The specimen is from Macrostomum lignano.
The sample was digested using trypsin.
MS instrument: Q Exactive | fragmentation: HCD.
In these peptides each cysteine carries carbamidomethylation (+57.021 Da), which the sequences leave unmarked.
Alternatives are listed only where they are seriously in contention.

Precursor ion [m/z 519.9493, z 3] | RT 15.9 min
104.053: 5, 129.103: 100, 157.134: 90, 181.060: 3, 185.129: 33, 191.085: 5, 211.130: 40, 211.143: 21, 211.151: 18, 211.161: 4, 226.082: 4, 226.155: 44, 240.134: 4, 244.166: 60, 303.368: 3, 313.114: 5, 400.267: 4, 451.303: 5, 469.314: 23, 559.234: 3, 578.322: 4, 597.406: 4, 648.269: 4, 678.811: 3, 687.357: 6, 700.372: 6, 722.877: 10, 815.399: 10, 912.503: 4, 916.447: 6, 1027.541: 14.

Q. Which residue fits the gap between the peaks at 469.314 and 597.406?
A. The observed gap, 128.092, agrees with the residue mass of lysine (K), 128.095.

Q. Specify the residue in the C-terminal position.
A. K, that is, lysine.

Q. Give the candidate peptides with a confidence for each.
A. LASMKDDAEKPKPK - confident, 99%

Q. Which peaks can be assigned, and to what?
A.
imm M	104.053
y(1)-H2O	129.103
a(2)	157.134
b(2)	185.129
y(2)-H2O	226.155
y(2)	244.166
y(4)-H2O	451.303
y(4)	469.314
y(10)^2+	578.322
y(5)	597.406
y(12)^2+	687.357
y(13)^2+	722.877
y(9)	1027.541
Probably co-isolated: AIENSQTDGQDRPK (3+, m/z 520.25): y(3) 400.267, y(6) 700.372, y(7) 815.399, y(8) 916.447